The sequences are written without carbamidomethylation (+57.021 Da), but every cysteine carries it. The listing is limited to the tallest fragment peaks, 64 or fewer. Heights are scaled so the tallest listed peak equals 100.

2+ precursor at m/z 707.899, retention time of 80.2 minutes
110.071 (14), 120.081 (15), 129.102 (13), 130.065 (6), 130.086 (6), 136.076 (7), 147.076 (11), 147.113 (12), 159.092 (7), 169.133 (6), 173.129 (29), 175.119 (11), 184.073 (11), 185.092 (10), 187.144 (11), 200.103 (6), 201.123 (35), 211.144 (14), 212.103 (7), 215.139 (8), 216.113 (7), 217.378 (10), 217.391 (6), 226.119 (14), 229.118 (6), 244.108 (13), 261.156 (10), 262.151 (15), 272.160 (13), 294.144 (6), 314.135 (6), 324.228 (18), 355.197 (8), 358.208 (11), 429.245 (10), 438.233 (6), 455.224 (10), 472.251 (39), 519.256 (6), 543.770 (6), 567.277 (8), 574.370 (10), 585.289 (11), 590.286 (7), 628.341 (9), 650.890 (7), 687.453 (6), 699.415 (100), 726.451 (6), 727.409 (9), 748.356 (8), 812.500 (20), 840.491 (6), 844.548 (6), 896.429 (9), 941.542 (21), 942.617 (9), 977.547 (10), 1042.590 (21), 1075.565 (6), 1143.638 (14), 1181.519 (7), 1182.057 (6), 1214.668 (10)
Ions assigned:
- 175.119: y1
- 699.415: y7
- 812.500: y8
- 941.542: y9
- 1042.590: y10
- 1143.638: y11
- 1214.668: y12
- 201.123: b2
- 272.160: b3
- 355.197: b4-H2O
- 585.289: b6-H2O
- 173.129: a2
Match: SLATTEIPSVAGIR
Confidence: near certain
Mods: none | Formula: C61H107N17O21 | Matched intensity: 37% | Bond coverage: 7 of 13 | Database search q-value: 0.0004 | From protein: Uncharacterized protein (A0A0F7SHQ9) | Location: 367-380 | Precursor neutral mass: 1413.783 Da | Stretches of unproven order: S1-L2, P8-I13
Further peaks fit a co-eluting peptide: LPLLHIVGVPNNK [z=2] - y1 147.113, b2 211.144, y2 261.156, b3 324.228, y4 472.251, b5 574.370, y6 628.341, b6 687.453, y7 727.409, y8 840.491, b9 942.617, y9 977.547

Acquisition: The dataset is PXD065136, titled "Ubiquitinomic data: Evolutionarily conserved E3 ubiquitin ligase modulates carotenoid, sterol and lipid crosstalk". The analysed material came from Phaffia rhodozyma. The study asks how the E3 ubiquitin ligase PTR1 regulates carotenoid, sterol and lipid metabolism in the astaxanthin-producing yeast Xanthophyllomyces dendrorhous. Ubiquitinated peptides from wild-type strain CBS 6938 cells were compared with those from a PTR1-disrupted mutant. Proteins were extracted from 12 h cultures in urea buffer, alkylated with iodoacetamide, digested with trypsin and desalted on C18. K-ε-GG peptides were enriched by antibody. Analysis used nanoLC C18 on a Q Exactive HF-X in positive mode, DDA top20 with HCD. Experimental condition: strain: CBS 6938; genotype: wild type; material: cells; time: 12 h culture; extract: K-ε-GG ubiquitin remnant peptide enrichment. Digestion of the proteins employed trypsin. For these measurements the instrument was Q Exactive HF-X and fragmentation was done by HCD.